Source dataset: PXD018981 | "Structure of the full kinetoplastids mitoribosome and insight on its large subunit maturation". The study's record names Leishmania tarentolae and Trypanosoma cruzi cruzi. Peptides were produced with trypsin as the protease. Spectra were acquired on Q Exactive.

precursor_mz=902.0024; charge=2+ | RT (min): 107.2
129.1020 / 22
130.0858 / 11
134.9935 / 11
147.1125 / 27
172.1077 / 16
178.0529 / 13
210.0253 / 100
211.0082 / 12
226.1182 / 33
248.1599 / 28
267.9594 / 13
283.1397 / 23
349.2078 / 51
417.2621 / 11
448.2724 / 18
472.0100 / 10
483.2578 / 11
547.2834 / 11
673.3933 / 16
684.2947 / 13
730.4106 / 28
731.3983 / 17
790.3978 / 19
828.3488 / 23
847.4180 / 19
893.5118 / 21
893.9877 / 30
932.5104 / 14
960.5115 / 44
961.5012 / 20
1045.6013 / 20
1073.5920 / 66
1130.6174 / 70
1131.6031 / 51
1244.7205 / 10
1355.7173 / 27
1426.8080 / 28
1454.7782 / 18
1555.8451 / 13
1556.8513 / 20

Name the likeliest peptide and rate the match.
{"RLFC(cam)NVGLLGPQVTTK": "99%"}

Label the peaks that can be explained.
147.1125 (y1 +K); 248.1599 (y2 +T); 349.2078 (y3 +T); 448.2724 (y4 +V); 673.3933 (y6 +PQ); 730.4106 (y7 +G); 417.2621 (b3 +RLF); 790.3978 (b6 +C(cam)NV); 847.4180 (b7 +G); 960.5115 (b8 +L); 1073.5920 (b9 +L); 1130.6174 (b10 +G); 1355.7173 (b12 +PQ); 1454.7782 (b13 +V); 1555.8451 (b14 +T); 129.1020 (y1-H2O); 130.0858 (y1-NH3); 932.5104 (a8); 1045.6013 (a9); 226.1182 (internal PQ); 283.1397 (internal GPQ); 1556.8513 (b14 isotope)